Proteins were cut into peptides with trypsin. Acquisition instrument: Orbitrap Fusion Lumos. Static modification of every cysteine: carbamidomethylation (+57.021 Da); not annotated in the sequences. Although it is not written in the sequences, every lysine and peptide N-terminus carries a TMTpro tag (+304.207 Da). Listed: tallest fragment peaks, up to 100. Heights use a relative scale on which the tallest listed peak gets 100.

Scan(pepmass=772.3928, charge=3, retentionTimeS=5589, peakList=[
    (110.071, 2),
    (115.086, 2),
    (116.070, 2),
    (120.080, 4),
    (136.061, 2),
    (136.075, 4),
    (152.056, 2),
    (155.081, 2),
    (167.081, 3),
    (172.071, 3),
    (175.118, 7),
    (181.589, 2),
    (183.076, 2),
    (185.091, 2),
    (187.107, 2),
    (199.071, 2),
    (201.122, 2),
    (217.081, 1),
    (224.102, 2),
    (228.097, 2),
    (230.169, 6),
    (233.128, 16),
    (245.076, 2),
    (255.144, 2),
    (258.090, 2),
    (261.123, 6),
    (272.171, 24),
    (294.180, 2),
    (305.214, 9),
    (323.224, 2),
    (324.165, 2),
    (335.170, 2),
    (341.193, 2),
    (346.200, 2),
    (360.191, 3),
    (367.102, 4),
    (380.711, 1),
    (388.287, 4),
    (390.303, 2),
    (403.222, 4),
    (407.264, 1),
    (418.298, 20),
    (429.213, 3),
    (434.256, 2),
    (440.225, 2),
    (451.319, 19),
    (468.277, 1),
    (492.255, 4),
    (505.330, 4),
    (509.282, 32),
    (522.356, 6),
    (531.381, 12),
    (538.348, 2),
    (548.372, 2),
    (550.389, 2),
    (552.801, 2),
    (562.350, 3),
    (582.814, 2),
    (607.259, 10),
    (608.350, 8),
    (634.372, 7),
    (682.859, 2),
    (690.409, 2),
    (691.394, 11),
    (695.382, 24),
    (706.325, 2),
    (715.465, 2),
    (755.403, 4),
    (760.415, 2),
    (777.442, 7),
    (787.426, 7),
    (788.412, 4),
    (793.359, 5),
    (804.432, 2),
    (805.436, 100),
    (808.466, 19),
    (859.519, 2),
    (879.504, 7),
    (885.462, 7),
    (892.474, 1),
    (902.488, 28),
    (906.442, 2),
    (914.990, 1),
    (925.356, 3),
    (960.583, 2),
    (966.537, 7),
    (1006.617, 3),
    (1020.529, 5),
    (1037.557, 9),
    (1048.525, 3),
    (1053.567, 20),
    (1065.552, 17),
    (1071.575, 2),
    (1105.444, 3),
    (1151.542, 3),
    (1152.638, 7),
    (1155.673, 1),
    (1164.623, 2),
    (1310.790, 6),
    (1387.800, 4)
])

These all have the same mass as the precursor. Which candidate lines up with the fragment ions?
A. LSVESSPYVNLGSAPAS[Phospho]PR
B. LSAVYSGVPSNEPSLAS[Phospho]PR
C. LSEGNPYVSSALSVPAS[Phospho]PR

Result: C, LSEGNPYVSSALSVPAS[Phospho]PR.

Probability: 99%
Peak labels: 175.118: y1 | 272.171: y2 | 607.259: y5 | 706.325: y6 | 793.359: y7 | 906.442: y8 | 1151.542: y11 | 418.298: b1 | 505.330: b2 | 634.372: b3 | 691.394: b4 | 805.436: b5 | 902.488: b6 | 1065.552: b7 | 1164.623: b8 | 255.144: y2-NH3 | 341.193: y3-H3PO4 | 509.282: y5-H3PO4 | 608.350: y6-H3PO4 | 695.382: y7-H3PO4 | 808.466: y8-H3PO4 | 879.504: y9-H3PO4 | 966.537: y10-H3PO4 | 1053.567: y11-H3PO4 | 1152.638: y12-H3PO4 | 787.426: b5-H2O | 788.412: b5-NH3 | 885.462: b6-NH3 | 1048.525: b7-NH3 | 390.303: a1 | 777.442: a5 | 1037.557: a7 | 172.071: internal GN | 187.107: internal VS | 199.071: internal SE-H2O | 201.122: internal LS | 217.081: internal SE | 233.128: internal PY-CO | 261.123: internal PY | 360.191: internal PYV | 136.075: Imm-Y | 305.214: tag ion